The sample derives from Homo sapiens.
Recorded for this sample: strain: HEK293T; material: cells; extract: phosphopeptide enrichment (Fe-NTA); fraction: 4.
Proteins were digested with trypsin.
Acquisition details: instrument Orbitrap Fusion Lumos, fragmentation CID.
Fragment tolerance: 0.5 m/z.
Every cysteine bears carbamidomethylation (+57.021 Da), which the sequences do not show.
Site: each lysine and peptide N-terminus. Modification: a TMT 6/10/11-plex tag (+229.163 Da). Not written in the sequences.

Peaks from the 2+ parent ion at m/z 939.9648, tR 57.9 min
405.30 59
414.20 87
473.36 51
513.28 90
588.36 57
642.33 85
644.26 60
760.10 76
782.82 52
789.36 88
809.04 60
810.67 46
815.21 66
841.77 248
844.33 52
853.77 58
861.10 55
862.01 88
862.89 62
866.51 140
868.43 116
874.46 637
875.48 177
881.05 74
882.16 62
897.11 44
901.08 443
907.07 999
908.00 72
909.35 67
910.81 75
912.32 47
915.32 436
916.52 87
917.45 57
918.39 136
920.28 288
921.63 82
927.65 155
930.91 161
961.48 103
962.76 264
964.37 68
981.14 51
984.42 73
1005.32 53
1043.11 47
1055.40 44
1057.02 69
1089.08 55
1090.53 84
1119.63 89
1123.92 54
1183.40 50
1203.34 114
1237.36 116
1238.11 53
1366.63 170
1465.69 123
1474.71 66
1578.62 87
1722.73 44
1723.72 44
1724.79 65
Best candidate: ALVEFESNPEETRE
Reliability: 0.99
Mods: only the fixed ones
Calculated mass: 1877.9210 Da
Precursor mass error: -3.2 ppm
Intensity explained: 34%
Bonds covered: 10 of 13
Protein: Coiled-coil domain-containing protein 86 (CCDC86, Q9H6F5)
Residues: 31-44
Organism: Homo sapiens
Observed mass: 1877.915 Da
Stretches of unproven order: P9-E11, T12-R13
Labelled peaks: y3 at 405.30, b2 at 414.20, b3 at 513.28, b4 at 642.33, y6 at 760.10, b5 at 789.36, b13^2 at 866.51, y7 at 874.46, y7 13C at 875.48, b6 at 918.39, p-H2O^2 at 930.91, y8 at 961.48, b7 at 1005.32, y9 at 1090.53, b8 at 1119.63, y10 at 1237.36, y11 at 1366.63, y12 at 1465.69, b11 at 1474.71, y13 at 1578.62